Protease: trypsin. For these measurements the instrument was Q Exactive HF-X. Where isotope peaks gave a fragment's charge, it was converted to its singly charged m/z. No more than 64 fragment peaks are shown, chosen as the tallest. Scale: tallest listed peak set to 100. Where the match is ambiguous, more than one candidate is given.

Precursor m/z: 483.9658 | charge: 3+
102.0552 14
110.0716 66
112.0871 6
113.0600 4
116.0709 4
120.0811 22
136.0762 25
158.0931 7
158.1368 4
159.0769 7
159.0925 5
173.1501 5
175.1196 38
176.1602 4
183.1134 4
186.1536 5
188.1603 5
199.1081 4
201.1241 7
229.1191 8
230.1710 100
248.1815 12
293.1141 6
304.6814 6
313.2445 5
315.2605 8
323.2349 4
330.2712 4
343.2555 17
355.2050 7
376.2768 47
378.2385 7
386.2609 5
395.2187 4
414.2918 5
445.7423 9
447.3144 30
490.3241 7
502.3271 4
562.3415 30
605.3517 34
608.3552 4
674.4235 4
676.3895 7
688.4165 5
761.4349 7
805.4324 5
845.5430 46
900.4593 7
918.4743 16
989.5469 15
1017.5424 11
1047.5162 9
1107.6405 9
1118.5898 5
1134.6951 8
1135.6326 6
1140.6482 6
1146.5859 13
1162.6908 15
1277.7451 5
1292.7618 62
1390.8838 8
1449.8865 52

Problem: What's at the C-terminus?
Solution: Arginine, symbol R.

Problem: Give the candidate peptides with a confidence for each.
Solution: [TMT6plex]-LFDAEK[TMT6plex]IR
P(correct): 0.99

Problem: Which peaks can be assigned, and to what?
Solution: {"imm. E": 102.0552, "imm. R-NH3": 112.0871, "imm. F": 120.0811, "y1-NH3": 158.0931, "y1": 175.1196, "tag ion": 230.1710, "a1": 315.2605, "y3^2+": 323.2349, "b1": 343.2555, "b2": 490.3241, "b3": 605.3517, "b4": 676.3895, "b5": 805.4324, "y5": 845.5430, "y7": 1107.6405, "a6": 1134.6951, "b6": 1162.6908, "parent": 1449.8865}